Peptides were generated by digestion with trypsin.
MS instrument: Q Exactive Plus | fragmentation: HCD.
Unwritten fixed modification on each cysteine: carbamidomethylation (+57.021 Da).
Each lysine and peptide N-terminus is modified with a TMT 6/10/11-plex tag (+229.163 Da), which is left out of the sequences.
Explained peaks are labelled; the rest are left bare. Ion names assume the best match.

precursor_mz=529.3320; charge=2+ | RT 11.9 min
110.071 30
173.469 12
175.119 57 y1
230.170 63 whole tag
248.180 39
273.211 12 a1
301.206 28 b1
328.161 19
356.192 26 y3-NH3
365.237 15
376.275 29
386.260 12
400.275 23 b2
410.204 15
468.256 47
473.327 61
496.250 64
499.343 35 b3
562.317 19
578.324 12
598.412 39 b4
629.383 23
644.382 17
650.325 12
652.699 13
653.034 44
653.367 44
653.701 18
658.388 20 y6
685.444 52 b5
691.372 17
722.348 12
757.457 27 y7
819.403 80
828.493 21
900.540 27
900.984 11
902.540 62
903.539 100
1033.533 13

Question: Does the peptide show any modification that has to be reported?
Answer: No modification to report.

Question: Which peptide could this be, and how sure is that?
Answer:
- AVVVSPTR [secure, 99%]

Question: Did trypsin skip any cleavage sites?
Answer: No site was missed.

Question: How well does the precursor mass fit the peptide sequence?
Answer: The expected m/z is 529.3320, making the error 0.0 ppm.

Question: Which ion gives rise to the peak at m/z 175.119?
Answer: m/z 175.119 = y1; the last residue (R), charge 1+.